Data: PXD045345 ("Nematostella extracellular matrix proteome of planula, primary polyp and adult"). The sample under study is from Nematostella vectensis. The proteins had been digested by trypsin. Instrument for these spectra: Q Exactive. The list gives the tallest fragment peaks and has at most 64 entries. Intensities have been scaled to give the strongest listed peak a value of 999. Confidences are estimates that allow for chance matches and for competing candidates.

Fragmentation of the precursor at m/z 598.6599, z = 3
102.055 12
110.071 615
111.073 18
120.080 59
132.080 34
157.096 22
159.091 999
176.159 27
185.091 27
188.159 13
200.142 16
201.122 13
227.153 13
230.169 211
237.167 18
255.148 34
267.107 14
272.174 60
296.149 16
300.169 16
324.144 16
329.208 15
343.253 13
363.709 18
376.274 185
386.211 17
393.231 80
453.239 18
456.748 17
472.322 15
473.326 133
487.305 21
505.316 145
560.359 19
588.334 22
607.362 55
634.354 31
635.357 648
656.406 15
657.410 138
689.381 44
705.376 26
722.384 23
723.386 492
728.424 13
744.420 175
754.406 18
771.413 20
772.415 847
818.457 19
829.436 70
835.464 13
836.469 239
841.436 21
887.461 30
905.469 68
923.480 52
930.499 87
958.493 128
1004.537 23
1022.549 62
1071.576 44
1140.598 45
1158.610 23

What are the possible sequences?
(tmt)-YLEHWLSMEK(tmt)
Estimated probability: 99%

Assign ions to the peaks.
102.055 is imm. E, 110.071 is imm. H, 111.073 is imm. H isotope, 159.091 is imm. W, 201.122 is internal LS, 230.169 is intact tag, 267.107 is internal EH, 272.174 is internal WL-CO, 296.149 is internal HW-CO, 300.169 is internal WL, 324.144 is internal HW, 376.274 is y1, 393.231 is b1, 487.305 is y2-H2O, 505.316 is y2, 607.362 is a3, 635.357 is b3, 705.376 is y4-H2O, 723.386 is y4, 744.420 is a4, 754.406 is b4-H2O, 772.415 is b4, 818.457 is y5-H2O, 836.469 is y5, 930.499 is a5, 958.493 is b5, 1004.537 is y6-H2O, 1022.549 is y6, 1071.576 is b6, 1140.598 is b7-H2O, 1158.610 is b7

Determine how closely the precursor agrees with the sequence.
Computed m/z 598.6602, giving -0.5 ppm error.

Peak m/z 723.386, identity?
The peak at m/z 723.386 is y4: the last 4 residues (SMEK), charge 1+.

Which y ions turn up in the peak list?
y1, y2, y4, y5 and y6.